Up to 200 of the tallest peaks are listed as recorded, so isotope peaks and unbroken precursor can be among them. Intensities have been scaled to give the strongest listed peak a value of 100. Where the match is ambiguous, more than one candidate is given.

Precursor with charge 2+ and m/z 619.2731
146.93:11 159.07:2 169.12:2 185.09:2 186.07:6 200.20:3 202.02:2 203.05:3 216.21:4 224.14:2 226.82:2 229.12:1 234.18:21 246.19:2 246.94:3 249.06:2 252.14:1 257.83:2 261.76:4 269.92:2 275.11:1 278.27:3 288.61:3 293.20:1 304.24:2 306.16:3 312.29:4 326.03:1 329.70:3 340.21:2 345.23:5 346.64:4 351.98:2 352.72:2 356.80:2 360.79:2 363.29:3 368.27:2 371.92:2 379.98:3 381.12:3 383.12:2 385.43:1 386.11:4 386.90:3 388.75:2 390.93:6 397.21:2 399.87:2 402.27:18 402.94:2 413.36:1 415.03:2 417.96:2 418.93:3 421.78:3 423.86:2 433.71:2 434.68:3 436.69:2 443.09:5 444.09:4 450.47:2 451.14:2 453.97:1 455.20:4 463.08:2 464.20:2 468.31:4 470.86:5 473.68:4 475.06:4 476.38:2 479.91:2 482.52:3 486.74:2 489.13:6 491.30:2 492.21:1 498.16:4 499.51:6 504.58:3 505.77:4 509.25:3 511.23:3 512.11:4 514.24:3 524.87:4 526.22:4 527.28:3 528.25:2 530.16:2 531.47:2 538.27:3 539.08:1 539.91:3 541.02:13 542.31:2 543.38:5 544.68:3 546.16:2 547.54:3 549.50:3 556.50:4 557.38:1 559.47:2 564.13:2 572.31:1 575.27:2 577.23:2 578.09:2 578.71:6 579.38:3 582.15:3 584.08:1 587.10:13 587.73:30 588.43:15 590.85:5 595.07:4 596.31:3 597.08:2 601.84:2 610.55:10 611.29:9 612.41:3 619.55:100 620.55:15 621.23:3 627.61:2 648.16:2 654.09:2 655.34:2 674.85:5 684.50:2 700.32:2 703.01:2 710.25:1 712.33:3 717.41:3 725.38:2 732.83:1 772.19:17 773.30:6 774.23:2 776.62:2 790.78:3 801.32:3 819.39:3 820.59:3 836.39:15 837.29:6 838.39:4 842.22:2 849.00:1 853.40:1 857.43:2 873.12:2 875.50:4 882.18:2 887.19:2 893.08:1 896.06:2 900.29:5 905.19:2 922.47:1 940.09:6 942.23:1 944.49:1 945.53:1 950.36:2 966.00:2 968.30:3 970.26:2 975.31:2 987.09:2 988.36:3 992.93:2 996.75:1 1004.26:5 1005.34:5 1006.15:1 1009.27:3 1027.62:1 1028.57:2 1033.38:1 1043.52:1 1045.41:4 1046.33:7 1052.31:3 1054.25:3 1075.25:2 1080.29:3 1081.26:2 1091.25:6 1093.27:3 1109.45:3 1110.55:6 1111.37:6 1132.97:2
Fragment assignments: y(1) +K (146.93) | y(2) +S (234.18) | y(3) +E (363.29) | y(4) +Y (526.22) | y(6) +YM[Oxidation] (836.39) | y(8) +TN[Deamidated] (1052.31) | y(9) +G (1109.45) | b(2) +KG (186.07) | b(4) +TN[Deamidated] (402.27) | b(6) +YM[Oxidation] (712.33) | b(7) +Y (875.50) | b(8) +E (1004.26) | y(4)-17 (509.25) | b(2)-17 (169.12) | b(7)-18 (857.43) | p-18^2 (610.55) | y(6)+i (837.29)
Best match: KGTN[Deamidated]YM[Oxidation]YESK
Confidence in the match: 98%
Other possibilities: -
Modified residues: deamidation on N4 and oxidation on M6; Formula: C53H80N12O20S; Calculated monoisotopic mass: 1236.5333 Da; Error: -1.3 ppm; Matched intensity: 15%; Backbone bonds with an ion: 7 of 9; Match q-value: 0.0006; Protein: Copper amine oxidase domain protein (HMPREF0389_01225, D6GSY8); Position in protein: 547-556; Taxon: Filifactor alocis; Order not fixed by the main ion series: T3-N4, Y5-M6

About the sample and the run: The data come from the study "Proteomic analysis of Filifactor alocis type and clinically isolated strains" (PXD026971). The specimen is from Filifactor alocis. Plate-grown cells (FAA, anaerobic, 3 days) suspended in PBS, digested with PreOmics iST kit; nano-LC C18 (EASY-Spray) 110 min gradient, Orbitrap Fusion DDA, HCD ion trap MS/MS; pooled reference sample for Progenesis label-free quantification. Experimental condition: material: cells; medium: fastidious anaerobe agar; time: 3 days; extract: tryptic digest (PreOmics iST). Cleaved with trypsin. Note that the data were acquired on Orbitrap Fusion with HCD fragmentation. Low-resolution MS/MS; allow 0.5 m/z on fragment masses.